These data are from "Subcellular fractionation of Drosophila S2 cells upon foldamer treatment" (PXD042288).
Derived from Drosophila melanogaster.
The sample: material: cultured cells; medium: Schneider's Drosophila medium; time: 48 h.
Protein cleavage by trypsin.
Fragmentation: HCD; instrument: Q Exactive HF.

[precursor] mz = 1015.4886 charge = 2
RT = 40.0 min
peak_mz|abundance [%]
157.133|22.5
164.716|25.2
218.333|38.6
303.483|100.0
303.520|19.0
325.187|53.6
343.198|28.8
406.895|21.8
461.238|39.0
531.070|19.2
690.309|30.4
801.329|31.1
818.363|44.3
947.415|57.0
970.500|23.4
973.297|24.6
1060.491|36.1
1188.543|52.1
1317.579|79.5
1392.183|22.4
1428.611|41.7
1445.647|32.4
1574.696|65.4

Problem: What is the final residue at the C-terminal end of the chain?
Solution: Lysine, written K.

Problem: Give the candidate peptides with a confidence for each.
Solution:
1. AIGTLEQEQLEQNDGQEK (confidence 0.99)

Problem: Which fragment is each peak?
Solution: 157.133 a2, 325.187 b4-H2O, 343.198 b4, 461.238 y4, 690.309 y6, 801.329 y7-NH3, 818.363 y7, 947.415 y8, 970.500 b9, 1060.491 y9, 1188.543 y10, 1317.579 y11, 1428.611 y12-NH3, 1445.647 y12, 1574.696 y13

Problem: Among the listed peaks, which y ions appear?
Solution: y4, y6, y7, y8, y9, y10, y11, y12 and y13.

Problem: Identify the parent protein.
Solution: La-related protein 1 (larp, Q9VAW5), residues 825 to 842 (not unique: other genes encoding it, 1).

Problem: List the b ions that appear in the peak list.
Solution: b4 and b9.